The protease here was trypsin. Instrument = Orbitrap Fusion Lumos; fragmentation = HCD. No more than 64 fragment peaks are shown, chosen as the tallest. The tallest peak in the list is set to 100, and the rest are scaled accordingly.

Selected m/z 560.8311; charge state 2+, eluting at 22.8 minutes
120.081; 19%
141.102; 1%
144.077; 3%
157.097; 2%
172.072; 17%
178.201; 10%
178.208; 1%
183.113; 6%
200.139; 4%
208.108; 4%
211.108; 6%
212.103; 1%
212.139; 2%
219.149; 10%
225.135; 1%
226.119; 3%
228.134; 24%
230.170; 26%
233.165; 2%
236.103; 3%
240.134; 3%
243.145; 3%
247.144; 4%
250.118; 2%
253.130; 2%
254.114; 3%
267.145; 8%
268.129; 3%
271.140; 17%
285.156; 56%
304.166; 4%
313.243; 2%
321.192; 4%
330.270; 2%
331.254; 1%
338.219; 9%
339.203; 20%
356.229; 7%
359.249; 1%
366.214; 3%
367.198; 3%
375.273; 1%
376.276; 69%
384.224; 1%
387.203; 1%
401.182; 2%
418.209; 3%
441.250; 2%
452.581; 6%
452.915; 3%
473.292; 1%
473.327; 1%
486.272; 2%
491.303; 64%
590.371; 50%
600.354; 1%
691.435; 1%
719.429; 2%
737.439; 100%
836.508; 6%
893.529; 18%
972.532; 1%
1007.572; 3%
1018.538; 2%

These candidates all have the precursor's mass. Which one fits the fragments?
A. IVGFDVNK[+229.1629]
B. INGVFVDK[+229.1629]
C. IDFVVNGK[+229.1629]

Answer: B
Ion matches (b and y): 2 for A, 10 for B and 2 for C.

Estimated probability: 99%
Labelled peaks:
376.276,y1
491.303,y2
590.371,y3
737.439,y4
836.508,y5
893.529,y6
1007.572,y7
228.134,b2
285.156,b3
384.224,b4
359.249,y1-NH3
473.292,y2-H2O
719.429,y4-H2O
211.108,b2-NH3
267.145,b3-H2O
268.129,b3-NH3
366.214,b4-H2O
367.198,b4-NH3
200.139,a2
356.229,a4
144.077,int. NG-CO
157.097,int. GV
172.072,int. NG
219.149,int. VF-CO
247.144,int. VF
271.140,int. NGV
304.166,int. GVF
418.209,int. NGVF
120.081,F immonium
230.170,tag ion